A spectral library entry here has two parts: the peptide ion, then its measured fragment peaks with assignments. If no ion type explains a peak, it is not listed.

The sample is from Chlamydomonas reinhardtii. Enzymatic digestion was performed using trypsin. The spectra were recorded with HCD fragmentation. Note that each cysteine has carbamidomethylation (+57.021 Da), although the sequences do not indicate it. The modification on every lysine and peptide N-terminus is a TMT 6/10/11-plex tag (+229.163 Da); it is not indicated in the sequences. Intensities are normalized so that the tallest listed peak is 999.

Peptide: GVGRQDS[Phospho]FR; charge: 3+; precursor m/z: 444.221
112.0866 138 imm(R-NH3)
120.0804 89 imm(F)
158.0917 141 y1-NH3
175.1182 333 y1
230.1693 60 cleaved tag
287.1902 139 b1
300.1935 177 b4^2
305.1592 28 y2-NH3
322.1858 150 y2
358.2635 117 a2
364.2230 58 b5^2
386.2587 167 b2
391.2068 122 y3-H3PO4
411.5594 999 p-H3PO4^3
421.7358 270 b6^2
424.2087 30 y7-H3PO4^2
456.2464 176 b7-H3PO4^2
506.2334 178 y4-H3PO4
529.7770 32 b8-H3PO4^2
582.3535 119 b4-NH3
599.3804 39 b4
634.2916 95 y5-H3PO4
Estimated confidence: 0.99

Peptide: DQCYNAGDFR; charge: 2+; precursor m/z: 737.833
112.0866 123 imm(R-NH3)
120.0804 149 imm(F)
136.0754 36 imm(Y)
157.1078 30 y1-H2O
158.0917 83 y1-NH3
175.1183 289 y1
230.1689 287 cleaved tag
305.1594 102 y2-NH3
322.1858 999 y2
345.1957 137 b1
473.2548 92 b2
605.2910 83 a3
633.2838 113 b3
768.3494 35 a4
796.3461 40 b4
910.3868 96 b5
981.4265 40 b6
1113.4418 26 y9-NH3
1130.4672 90 y9
1136.4493 35 b8-NH3
1153.4697 236 b8
Estimated confidence: 0.99